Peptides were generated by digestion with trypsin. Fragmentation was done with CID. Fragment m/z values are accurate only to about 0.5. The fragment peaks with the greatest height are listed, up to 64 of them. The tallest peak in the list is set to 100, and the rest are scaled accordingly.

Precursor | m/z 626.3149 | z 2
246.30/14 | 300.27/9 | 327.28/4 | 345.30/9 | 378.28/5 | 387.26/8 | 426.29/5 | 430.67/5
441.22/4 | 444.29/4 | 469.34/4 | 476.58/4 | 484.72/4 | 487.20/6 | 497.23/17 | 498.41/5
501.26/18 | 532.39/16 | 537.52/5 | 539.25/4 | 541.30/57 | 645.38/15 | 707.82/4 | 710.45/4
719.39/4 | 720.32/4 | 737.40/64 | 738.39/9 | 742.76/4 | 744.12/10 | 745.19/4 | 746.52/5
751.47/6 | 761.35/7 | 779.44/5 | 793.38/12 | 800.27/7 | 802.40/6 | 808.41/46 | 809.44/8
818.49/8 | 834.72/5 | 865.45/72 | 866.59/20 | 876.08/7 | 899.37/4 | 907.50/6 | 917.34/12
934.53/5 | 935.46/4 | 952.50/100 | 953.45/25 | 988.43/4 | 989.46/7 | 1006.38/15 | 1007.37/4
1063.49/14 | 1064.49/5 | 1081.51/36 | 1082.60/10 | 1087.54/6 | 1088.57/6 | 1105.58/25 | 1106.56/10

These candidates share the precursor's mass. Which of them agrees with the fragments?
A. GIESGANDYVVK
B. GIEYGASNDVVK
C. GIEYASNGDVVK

Pick A, GIESGANDYVVK.

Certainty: firm, 99%
Annotated peaks: {"246.30": "y2", "300.27": "b3", "327.28": "y3-H2O", "345.30": "y3", "387.26": "b4", "426.29": "b5-H2O", "444.29": "b5", "497.23": "b6-H2O", "498.41": "b6-H2O 13C", "532.39": "y10-H2O 2+", "541.30": "y10 2+", "719.39": "y6-H2O", "737.40": "y6", "738.39": "y6 13C", "808.41": "y7", "809.44": "y7 13C", "865.45": "y8", "866.59": "y8 13C", "907.50": "b9", "934.53": "y9-H2O", "952.50": "y9", "953.45": "y9 13C", "988.43": "b10-H2O", "989.46": "b10-NH3", "1006.38": "b10", "1007.37": "b10 13C", "1063.49": "y10-H2O", "1081.51": "y10", "1082.60": "y10 13C", "1087.54": "b11-H2O", "1088.57": "b11-NH3", "1105.58": "b11", "1106.56": "b11 13C"}